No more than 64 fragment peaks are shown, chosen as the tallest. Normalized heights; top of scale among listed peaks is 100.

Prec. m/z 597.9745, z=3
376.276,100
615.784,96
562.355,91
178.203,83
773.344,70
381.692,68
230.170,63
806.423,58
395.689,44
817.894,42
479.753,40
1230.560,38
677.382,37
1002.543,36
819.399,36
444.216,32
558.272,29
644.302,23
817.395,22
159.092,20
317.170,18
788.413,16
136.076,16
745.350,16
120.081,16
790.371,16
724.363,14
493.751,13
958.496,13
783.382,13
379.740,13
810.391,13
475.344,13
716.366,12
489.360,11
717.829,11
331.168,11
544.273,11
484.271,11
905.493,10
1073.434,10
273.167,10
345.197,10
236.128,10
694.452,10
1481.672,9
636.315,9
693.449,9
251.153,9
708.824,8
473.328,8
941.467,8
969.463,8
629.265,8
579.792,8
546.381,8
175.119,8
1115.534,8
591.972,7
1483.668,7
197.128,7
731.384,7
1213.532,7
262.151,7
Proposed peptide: [+229.1629]-DRC[+57.0215]EPVEDWK[+229.1629] (almost certain)
PTMs: a TMT 6/10/11-plex tag on the N-terminus, carbamidomethylation on C3 and a TMT 6/10/11-plex tag on K10 | Theoretical neutral mass: 1790.9027 Da | Precursor mass error: -0.6 ppm | Backbone bonds with an ion: 9 of 9 | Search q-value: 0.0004 | Source protein: F-box only protein 6 (Fbxo6, Q9QZN4) | Protein's organism: Mus musculus
Interpreted peaks: immonium W 159.09, PV internal 197.13, cleaved tag 230.17, b2²⁺ 251.15, y2-NH3²⁺ 273.17, b3²⁺ 331.17, b1 345.20, y1 376.28, b4²⁺ 395.69, b5²⁺ 444.22, b2-NH3 484.27, b6²⁺ 493.75, b7²⁺ 558.27, y2 562.36, prec-H2O³⁺ 591.97, b8²⁺ 615.78, b3-NH3 644.30, y3 677.38, b9²⁺ 708.82, y9²⁺ 724.36, b4-NH3 773.34, y4-H2O 788.41, b4 790.37, y4 806.42, y5 905.49, b6-NH3 969.46, y6 1002.54, b7 1115.53, b8-NH3 1213.53, b8 1230.56

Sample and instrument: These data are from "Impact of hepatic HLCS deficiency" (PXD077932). Taxonomy: Mus musculus. Sample details: run type: fraction series; material: liver; genotype: Hlcs floxed; time: 24 h fasted; tmt mix: eGFP-injected control and iCre-injected Hlcs liver knockout; fraction: 21. Peptides were generated by digestion with trypsin. Acquisition: HCD on Orbitrap Fusion Lumos.